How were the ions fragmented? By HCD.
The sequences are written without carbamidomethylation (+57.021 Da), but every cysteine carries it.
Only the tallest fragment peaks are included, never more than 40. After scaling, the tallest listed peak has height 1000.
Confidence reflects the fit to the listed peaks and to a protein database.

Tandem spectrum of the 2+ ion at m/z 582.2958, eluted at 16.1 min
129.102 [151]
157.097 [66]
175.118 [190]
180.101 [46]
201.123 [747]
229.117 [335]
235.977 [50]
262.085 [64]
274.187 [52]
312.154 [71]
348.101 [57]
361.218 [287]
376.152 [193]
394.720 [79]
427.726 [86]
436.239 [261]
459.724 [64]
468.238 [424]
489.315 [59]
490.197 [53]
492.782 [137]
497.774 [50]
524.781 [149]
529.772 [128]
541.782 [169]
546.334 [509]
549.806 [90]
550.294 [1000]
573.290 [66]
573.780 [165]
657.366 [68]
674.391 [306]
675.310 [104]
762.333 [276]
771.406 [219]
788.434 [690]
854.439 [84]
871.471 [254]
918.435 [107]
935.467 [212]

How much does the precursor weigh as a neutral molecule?
The neutral mass is 1162.577 Da, from (m/z − 1.00728) × 2.

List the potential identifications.
DLM(+15.99)NQGKSVR
Assignment confidence: 99%

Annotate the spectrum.
- y1+, 175.118
- y2+, 274.187
- y3+, 361.218
- y4+, 489.315
- y5+, 546.334
- y6+, 674.391
- y7+, 788.434
- y7++, 394.720
- y8+, 935.467
- y8++, 468.238
- y9++, 524.781
- b2+, 229.117
- b3+, 376.152
- b4+, 490.197
- y6-NH3+, 657.366
- y7-NH3+, 771.406
- y8-CH4SO+, 871.471
- y8-NH3+, 918.435
- y8-CH4SO++, 436.239
- y8-NH3++, 459.724
- y9-CH4SO++, 492.782
- b3-CH4SO+, 312.154
- a2+, 201.123
- p-CH4SO++, 550.294
- p-H2O++, 573.290
- p-NH3++, 573.780
- int(M(+15.99)N), 262.085

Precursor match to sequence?
Expected m/z 582.2955; deviation +0.5 ppm.

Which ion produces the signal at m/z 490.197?
The ion observed at m/z 490.197 is b4+. It represents the first 4 residues (DLMN), charge 1+.

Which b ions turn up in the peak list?
b2, b3 and b4.